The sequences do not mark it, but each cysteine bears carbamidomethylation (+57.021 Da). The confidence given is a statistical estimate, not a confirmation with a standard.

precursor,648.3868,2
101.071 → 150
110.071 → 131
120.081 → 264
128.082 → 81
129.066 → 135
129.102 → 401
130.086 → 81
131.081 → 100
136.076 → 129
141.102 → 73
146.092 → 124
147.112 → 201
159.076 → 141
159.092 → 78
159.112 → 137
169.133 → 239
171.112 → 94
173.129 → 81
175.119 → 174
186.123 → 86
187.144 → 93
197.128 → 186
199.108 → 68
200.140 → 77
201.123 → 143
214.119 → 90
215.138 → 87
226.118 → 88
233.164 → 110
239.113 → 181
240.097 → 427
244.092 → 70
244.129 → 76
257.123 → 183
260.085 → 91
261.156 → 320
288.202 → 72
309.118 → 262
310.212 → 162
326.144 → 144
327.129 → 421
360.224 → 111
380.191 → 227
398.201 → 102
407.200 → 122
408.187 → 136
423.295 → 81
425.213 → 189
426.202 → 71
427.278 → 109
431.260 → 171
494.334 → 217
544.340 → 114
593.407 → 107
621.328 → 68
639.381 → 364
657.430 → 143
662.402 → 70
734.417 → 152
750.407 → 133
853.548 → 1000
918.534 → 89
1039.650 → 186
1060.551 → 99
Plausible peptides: {"QQSVPVILAVNK": "99%"}
Modified residues: none; Elemental formula: C58H102N16O17; Calculated monoisotopic mass: 1294.7609 Da; Precursor error: -1.4 ppm; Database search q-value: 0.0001; Order not fixed by the main ion series: S3-V4, P5-V6
Matched peaks: y1 (147.11), y2 (261.16), y3 (360.22), y4 (431.26), y5 (544.34), y6 (657.43), y8 (853.55), y8²⁺ (427.28), y10 (1039.65), b2 (257.12), y1-H2O (129.10), y1-NH3 (130.09), y2-NH3 (244.13), b2-H2O (239.11), b2-NH3 (240.10), b3-H2O (326.14), b3-NH3 (327.13), b4-H2O (425.21), b4-NH3 (426.20), b7-H2O (734.42), b9-H2O (918.53), a1 (101.07), parent-H2O²⁺ (639.38), internal VP-CO (169.13), internal AV (171.11), internal VN-CO (186.12), internal VP (197.13), internal VN (214.12), internal PVI (310.21), internal PVIL (423.30), internal PVILA (494.33)

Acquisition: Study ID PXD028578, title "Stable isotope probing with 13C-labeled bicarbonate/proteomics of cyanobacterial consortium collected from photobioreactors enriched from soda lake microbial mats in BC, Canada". Experimental condition: organism: cyanobacterial consortium (Candidatus Phormidium alkaliphilum with heterotrophic bacteria); material: cell pellet; treatment: 13C-bicarbonate (2% 13C); setting: stirred photobioreactor, 16:8 h light:dark. Proteins were proteolysed with trypsin. Measured on Q Exactive (HCD).